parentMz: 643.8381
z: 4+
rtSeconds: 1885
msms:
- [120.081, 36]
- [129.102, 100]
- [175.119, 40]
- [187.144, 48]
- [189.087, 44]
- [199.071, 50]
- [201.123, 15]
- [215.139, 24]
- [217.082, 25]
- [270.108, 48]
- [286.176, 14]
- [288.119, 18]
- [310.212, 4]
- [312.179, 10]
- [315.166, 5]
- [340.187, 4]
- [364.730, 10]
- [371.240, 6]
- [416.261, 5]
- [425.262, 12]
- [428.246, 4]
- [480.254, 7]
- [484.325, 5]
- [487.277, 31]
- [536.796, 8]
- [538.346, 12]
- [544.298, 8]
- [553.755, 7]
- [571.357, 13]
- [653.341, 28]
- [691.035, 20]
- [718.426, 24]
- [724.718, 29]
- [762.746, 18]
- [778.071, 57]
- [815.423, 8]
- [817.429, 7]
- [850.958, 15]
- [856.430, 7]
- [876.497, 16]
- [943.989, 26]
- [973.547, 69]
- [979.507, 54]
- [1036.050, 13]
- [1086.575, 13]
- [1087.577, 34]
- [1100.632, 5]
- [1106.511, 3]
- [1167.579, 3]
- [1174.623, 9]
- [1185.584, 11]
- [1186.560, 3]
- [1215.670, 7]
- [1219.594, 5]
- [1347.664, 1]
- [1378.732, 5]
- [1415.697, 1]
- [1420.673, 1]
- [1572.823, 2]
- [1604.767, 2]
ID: DTALTIAADKGHYKFC[Carbamidomethyl]ELLIHR (confidence 99%)
Mods: carbamidomethylation on C16
Precursor mass error: -1.4 ppm
Explained intensity: 57%
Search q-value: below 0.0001
Organism: Homo sapiens
Precursor neutral mass: 2571.323 Da
Residues the ladder does not order: D1-T2, A8-D9, G11-H12, F15-L18
Peak assignments:
| m/z | ion |
|---|---|
| 120.081 | Imm-F |
| 175.119 | y1 |
| 187.144 | int(LT-CO) |
| 189.087 | a2 |
| 199.071 | b2-H2O |
| 215.139 | int(LT) |
| 217.082 | b2 |
| 270.108 | b3-H2O |
| 286.176 | int(TAL) |
| 288.119 | b3 |
| 312.179 | y2 |
| 315.166 | int(ADK) |
| 425.262 | y3 |
| 538.346 | y4 |
| 653.341 | y16^3 |
| 691.035 | y17^3 |
| 724.718 | y18^3 |
| 850.958 | y13^2 |
| 943.989 | y15^2 |
| 979.507 | y16^2 |
| 1036.050 | y17^2 |
| 1086.575 | y18^2 |
| 1087.577 | y8 |
| 1215.670 | y9 |
| 1378.732 | y10 |
| 1572.823 | y12 |

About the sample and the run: The sample was taken from Homo sapiens. Protease for the digest: trypsin. Fragmentation was carried out by HCD.